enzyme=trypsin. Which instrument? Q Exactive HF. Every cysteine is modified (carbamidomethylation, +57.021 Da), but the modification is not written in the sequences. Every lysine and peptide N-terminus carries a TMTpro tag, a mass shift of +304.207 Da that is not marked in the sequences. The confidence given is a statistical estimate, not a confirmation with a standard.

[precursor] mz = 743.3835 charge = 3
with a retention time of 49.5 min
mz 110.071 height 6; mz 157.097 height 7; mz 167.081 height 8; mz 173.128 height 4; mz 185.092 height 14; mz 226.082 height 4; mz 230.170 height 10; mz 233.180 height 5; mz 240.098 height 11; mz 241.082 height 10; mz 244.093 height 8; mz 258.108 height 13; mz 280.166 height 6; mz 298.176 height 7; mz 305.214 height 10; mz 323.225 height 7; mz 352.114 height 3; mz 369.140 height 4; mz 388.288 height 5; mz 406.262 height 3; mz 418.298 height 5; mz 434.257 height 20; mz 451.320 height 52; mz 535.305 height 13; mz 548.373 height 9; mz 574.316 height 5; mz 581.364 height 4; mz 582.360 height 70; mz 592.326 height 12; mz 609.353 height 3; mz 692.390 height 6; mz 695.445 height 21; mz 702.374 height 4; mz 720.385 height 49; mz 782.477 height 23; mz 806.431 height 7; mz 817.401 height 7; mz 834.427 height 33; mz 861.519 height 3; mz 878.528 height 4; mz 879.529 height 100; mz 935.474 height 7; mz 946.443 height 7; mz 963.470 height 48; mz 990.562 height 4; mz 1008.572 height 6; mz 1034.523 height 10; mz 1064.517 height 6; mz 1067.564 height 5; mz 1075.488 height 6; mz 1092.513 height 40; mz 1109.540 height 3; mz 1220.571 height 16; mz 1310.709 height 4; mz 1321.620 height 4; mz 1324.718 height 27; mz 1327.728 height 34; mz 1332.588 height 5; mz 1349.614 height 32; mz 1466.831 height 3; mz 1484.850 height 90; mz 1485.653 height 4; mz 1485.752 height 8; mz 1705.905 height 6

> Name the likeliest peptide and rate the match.
ETGQNEEQEPSIMK
ID confidence: 99%
Other contenders: n/a

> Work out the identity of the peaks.
y1 451.320; y2 582.360; y3 695.445; y4 782.477; y5 879.529; y6 1008.572; b1 434.257; b2 535.305; b3 592.326; b4 720.385; b5 834.427; b6 963.470; b7 1092.513; b8 1220.571; b9 1349.614; y5-H2O 861.519; y6-H2O 990.562; b3-H2O 574.316; b4-H2O 702.374; b5-NH3 817.401; b6-NH3 946.443; b7-NH3 1075.488; b9-NH3 1332.588; a1 406.262; a4 692.390; a5 806.431; a6 935.474; a7 1064.517; a9 1321.620; int PS-CO 157.097; int PS-H2O 167.081; int PS 185.092; int NE-H2O 226.082; int EQ-H2O 240.098; int NE 244.093; int EQ 258.108; int PSI-H2O 280.166; int PSI 298.176; intact tag 305.214